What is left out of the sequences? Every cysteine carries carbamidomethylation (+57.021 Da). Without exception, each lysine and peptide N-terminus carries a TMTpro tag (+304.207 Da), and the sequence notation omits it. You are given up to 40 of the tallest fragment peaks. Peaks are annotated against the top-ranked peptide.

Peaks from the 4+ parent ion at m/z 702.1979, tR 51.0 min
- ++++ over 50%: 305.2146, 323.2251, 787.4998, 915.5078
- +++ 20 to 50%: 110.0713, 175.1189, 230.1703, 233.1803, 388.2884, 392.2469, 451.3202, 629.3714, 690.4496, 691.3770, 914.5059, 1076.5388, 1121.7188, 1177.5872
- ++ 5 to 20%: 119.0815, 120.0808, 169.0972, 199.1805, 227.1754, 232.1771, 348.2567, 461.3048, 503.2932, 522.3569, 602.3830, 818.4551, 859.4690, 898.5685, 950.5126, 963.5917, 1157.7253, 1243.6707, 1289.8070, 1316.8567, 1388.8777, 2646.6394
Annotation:
- 451.32: y1
- 522.36: y2
- 690.45: y4
- 787.50: y5
- 1316.86: y7
- 392.25: b1
- 602.38: b3
- 1121.72: b5
- 1289.81: b7
- 1388.88: b8
- 461.30: a2
- 898.57: internal PLSKPA
- 305.21: cleaved tag
Proposed sequence: SPLSKPAVTPKPPAAK
Match confidence: confident
PTMs: only the fixed ones | Calculated mass: 2804.7634 Da | Share of listed intensity explained: 37% | Backbone bonds with an ion: 10 of 15 | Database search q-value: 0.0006 | Precursor neutral mass: 2804.762 Da

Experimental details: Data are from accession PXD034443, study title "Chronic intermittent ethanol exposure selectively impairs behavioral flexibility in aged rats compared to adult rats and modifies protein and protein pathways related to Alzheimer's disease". The biological material was derived from Rattus norvegicus. Experimental condition: material: hippocampus; time: aged (70 weeks old at start); tmt mix: ethanol gavage and water gavage rats; fraction: 1. Digest: trypsin. Note that the instrument was Q Exactive HF.